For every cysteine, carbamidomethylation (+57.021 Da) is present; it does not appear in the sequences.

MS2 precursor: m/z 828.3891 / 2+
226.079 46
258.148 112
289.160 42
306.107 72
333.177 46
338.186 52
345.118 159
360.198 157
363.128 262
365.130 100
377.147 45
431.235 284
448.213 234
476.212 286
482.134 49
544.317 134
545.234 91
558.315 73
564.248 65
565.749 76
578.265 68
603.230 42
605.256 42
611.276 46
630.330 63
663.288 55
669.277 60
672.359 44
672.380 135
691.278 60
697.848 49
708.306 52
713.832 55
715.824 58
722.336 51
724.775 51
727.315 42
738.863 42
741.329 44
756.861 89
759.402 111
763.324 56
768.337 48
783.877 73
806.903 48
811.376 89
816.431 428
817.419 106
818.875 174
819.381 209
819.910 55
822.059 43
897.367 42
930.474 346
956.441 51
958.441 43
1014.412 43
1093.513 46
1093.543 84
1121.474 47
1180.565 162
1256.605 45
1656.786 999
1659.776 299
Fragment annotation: y3 +QGR at 360.198; y4 +A at 431.235; y5 +I at 544.317; y6 +Q at 672.380; y7 +S at 759.402; y8 +G at 816.431; y9 +N at 930.474; y10 +Y at 1093.543; y11 +S at 1180.565; b3 +GSW(+31.99) at 363.128; b4 +I at 476.212; b8 at 897.367; b3-H2O at 345.118; b5-H2O at 545.234; b6-H2O at 708.306; p-H2O^2 at 819.381; internal-SW(+31.99) at 306.107
Leading candidate: GSW(+31.99)ISYNGSQIAQGR, fairly high, 85%
Mods: dioxidation on W3
Elemental formula: C70H106N22O25
Precursor error: -3.8 ppm
Matched intensity: 42%
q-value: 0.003
Order not shown by the fragments: G1-W3, Q13-R15

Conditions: Sample organism: Akkermansia muciniphila ATCC BAA-835. Conditions of this sample: strain: ATCC BAA-835; treatment: monoculture; medium: BHI base medium; material: cell pellet; time: 24 h. Digestion was done with trypsin. Instrument of acquisition: timsTOF Pro.